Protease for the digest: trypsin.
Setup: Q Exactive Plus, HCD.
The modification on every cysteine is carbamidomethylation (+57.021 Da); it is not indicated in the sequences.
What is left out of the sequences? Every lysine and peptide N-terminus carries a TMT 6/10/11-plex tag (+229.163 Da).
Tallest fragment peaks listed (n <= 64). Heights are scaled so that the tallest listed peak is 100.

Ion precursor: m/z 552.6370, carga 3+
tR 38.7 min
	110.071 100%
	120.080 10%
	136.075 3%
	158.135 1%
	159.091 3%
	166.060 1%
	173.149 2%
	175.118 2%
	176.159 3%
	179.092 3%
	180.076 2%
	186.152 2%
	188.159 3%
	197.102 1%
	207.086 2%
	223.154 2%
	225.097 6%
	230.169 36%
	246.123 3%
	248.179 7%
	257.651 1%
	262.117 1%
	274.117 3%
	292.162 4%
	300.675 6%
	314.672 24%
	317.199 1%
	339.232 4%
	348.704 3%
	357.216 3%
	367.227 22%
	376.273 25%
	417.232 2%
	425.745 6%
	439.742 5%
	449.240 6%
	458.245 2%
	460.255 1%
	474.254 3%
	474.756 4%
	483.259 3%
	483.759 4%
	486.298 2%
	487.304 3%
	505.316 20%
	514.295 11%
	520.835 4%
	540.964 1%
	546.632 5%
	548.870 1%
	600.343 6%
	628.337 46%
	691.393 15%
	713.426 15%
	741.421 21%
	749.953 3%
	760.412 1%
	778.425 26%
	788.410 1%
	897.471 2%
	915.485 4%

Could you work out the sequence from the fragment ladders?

Precursor m/z 552.6370, charge 3+, neutral mass 1654.889 Da.

y series, read from the C-terminus, starting from water plus a proton (19.018):
y1 376.273: +357.255 = K(+229.16)
y2 505.316: +129.043 = E
y3 691.393: +186.077 = W
y4 778.425: +87.032 = S
y5 915.485: +137.060 = H
Gap from the last y ion to MH+: 740.41 = a gap (residues unknown)

b series (read from the N-terminus; start 1.007, a proton):
b1 367.227: +366.220 = H with the terminal +229.16
b2 514.295: +147.068 = F
b3 628.337: +114.042 = N
b4 741.421: +113.084 = L/I

The matching peptide is HFNIHSWEK; 1654.899 Da is its calculated mass. The ladders do not distinguish L from I.

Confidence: 0.99
Annotated peaks:
y1 +K 376.27
y2 +E 505.32
y3 +W 691.39
y4 +S 778.43
y5 +H 915.49
y5^2 458.25
b1 +H 367.23
b2 +F 514.30
b2^2 257.65
b3 +N 628.34
b3^2 314.67
b4 +I 741.42
b5^2 +H 439.74
b6^2 +S 483.26
y2-H2O 487.30
y4-H2O 760.41
y5-H2O 897.47
y5-H2O^2 449.24
b6-H2O^2 474.25
a1 339.23
a2 486.30
a3 600.34
a4 713.43
precursor-H2O^3 546.63
int. HS-CO 197.10
int. HS-H2O 207.09
int. HS 225.10
int. SW-CO 246.12
int. FN 262.12
int. SW 274.12
immonium H 110.07
immonium F 120.08
immonium W 159.09
intact tag 230.17
b6-H2O^2+i 474.76